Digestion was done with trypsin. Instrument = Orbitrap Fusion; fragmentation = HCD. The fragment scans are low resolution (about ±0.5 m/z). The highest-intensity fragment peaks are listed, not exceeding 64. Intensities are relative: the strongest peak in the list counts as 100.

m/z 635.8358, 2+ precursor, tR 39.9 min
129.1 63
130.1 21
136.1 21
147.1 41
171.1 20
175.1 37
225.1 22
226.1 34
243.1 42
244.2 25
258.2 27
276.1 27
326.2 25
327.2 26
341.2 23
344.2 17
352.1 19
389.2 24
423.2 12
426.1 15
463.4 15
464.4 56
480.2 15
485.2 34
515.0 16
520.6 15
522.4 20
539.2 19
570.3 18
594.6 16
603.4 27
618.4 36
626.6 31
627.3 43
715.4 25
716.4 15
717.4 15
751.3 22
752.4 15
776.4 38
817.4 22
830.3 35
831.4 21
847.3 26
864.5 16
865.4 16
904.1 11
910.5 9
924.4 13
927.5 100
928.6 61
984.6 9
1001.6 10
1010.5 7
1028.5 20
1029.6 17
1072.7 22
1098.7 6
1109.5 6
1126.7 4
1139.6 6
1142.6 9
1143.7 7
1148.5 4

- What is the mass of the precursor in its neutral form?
  Evaluating 2 × (m/z − 1.00728) gives 1269.657 Da.

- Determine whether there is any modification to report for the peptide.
  No reportable modification.

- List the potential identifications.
  QNTPDVNILEK (confident, 99%)

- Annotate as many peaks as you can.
  y1-H2O 129.1
y1 147.1
b2-H2O 225.1
b2-NH3 226.1
b2 243.1
y2-H2O 258.2
y2 276.1
b3-H2O 326.2
b3-NH3 327.2
b3 344.2
y3 389.2
b4-H2O 423.2
y8++ 464.4
y9++ 515.0
b5-NH3 539.2
p-H2O++ 626.6
y6 715.4
b7-H2O 751.3
y7 830.3
y7 isotope 831.4
b8-H2O 864.5
y8-NH3 910.5
y8 927.5
y8 isotope 928.6
y9-H2O 1010.5
y9 1028.5
y10 1142.6
y10 isotope 1143.7

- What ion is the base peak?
  m/z 927.5 represents y8, namely the last 8 residues (PDVNILEK), charge 1+.